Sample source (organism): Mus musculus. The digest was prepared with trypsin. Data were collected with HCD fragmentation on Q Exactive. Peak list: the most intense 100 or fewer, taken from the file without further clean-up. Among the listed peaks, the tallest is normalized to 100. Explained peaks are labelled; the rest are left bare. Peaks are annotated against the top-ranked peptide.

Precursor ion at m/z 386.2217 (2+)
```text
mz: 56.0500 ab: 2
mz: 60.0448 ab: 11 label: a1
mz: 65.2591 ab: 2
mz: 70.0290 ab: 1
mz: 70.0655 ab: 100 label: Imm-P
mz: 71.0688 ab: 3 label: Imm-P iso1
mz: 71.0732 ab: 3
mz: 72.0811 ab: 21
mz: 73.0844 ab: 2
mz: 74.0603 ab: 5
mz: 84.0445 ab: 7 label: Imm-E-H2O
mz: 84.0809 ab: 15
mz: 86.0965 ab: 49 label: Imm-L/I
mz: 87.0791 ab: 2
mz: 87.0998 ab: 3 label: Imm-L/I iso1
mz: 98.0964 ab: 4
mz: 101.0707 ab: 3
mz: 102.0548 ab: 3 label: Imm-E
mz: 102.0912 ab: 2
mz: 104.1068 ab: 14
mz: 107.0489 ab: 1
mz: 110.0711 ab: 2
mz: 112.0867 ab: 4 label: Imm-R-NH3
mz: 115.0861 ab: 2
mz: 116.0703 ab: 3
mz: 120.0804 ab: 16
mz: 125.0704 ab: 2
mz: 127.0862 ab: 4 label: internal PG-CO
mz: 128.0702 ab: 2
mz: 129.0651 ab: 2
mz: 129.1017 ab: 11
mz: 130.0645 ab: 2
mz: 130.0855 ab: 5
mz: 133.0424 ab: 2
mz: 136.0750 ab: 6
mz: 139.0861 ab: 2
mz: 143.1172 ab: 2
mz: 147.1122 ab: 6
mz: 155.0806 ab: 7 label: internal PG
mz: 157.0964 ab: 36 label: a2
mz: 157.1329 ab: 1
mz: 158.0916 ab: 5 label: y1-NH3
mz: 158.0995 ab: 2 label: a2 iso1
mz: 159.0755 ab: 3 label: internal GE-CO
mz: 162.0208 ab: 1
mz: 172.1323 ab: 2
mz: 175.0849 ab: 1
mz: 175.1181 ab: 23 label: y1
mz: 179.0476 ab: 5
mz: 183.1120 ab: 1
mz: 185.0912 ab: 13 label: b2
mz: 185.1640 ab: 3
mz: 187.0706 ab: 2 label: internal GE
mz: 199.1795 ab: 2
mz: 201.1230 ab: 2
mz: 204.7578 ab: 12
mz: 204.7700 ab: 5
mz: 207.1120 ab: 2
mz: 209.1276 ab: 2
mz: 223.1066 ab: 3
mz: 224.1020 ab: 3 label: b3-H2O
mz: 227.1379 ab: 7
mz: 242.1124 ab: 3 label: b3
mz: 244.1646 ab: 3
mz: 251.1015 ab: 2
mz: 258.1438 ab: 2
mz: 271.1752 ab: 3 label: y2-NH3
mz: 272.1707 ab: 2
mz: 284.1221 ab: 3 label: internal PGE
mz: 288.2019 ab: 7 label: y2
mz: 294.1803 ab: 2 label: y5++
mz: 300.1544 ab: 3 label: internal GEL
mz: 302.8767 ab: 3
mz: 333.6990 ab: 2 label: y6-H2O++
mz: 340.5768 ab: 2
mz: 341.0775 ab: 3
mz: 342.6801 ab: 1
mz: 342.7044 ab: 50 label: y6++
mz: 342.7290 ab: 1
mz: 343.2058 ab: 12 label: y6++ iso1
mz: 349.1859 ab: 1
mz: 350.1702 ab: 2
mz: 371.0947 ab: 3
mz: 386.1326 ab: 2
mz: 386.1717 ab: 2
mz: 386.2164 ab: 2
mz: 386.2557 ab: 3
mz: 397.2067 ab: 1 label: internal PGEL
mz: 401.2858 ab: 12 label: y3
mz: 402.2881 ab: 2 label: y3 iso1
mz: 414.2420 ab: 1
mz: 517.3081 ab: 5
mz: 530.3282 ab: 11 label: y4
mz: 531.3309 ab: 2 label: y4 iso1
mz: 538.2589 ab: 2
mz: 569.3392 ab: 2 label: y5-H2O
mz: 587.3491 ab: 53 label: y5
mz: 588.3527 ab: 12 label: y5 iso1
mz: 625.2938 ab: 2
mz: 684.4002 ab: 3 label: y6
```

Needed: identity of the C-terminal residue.
Arginine (R)

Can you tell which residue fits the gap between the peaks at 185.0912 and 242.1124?
gap=57.0212; residue=glycine (G); residue mass=57.0215

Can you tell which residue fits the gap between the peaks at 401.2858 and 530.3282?
Peak-to-peak difference 129.0424; matches glutamate (E), residue mass 129.0426.

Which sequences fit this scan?
1) SPGELLR (firm)